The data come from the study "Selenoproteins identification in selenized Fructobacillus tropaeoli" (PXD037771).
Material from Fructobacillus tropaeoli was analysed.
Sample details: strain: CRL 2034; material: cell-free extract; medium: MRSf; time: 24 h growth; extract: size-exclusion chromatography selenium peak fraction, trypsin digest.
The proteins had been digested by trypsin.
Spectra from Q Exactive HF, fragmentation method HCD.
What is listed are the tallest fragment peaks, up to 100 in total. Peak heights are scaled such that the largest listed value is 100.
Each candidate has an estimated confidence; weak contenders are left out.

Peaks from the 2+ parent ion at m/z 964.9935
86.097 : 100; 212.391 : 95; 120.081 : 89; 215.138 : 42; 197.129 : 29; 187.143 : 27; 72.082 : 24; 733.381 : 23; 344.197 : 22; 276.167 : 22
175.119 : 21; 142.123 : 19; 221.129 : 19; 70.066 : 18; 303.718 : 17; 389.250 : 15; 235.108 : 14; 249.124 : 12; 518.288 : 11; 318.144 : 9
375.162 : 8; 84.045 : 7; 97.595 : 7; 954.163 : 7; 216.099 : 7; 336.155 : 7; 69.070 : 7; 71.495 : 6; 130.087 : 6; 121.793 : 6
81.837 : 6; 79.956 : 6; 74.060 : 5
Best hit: ITFSGTNTFNITNELTR - highly likely, 90%
PTMs: none
Molecular formula: C84H133N23O29
Precursor mass error: +4.4 ppm
Intensity explained: 67%
Bond coverage: 6 of 16
Residues the ladder does not order: I1-T2, F3-I11, T12-N13
Assigned peaks:
74.060,imm T
84.045,imm E-H2O
86.097,imm L/I
120.081,imm F
175.119,y1
187.143,a2
197.129,b2-H2O
215.138,b2
216.099,int TN
221.129,int TF-CO
235.108,int FS
249.124,int TF
276.167,y2
318.144,int TFS-H2O
336.155,int TFS
344.197,b3-H2O
389.250,y3
518.288,y4
733.381,y6